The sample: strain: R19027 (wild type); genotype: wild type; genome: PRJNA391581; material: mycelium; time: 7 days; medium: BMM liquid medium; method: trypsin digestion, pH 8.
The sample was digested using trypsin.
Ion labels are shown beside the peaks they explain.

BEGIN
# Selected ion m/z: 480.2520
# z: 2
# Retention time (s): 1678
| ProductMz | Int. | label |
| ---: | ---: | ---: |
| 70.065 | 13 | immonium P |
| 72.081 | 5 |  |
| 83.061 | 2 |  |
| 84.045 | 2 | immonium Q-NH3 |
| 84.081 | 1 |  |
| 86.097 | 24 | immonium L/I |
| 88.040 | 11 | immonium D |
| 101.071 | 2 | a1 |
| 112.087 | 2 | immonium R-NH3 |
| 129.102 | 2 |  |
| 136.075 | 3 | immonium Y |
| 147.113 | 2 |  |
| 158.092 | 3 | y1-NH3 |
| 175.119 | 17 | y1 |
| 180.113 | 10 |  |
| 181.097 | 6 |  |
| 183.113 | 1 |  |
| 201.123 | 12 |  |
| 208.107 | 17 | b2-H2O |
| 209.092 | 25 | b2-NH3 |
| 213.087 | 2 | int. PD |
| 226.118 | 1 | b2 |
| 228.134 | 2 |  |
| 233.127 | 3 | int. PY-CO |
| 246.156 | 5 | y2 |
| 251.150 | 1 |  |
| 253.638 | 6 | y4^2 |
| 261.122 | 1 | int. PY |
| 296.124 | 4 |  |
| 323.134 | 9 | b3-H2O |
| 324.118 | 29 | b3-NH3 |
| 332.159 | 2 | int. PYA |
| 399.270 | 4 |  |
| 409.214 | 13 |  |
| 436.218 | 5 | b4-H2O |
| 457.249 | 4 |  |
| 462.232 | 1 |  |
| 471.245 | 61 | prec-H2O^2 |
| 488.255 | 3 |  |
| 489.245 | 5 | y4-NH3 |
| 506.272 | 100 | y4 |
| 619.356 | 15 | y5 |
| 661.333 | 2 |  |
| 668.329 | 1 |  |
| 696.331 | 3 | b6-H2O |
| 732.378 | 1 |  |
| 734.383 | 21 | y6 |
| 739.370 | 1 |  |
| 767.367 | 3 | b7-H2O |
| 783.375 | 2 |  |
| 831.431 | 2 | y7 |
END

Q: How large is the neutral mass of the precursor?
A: Using (m/z − 1.00728) × 2, the mass is 958.489 Da.

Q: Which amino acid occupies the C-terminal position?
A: The residue is arginine (R).

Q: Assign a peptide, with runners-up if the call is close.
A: QPDLPYAR 0.99

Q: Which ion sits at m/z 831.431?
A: For m/z 831.431, the assignment is y7: the last 7 residues (PDLPYAR), charge 1+.

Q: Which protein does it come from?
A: ribose-phosphate diphosphokinase (SMACR_03966, A0A8S8ZYG5), residues 121 to 128.

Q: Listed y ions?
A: y1, y2, y4, y5, y6 and y7.

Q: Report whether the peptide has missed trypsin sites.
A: No.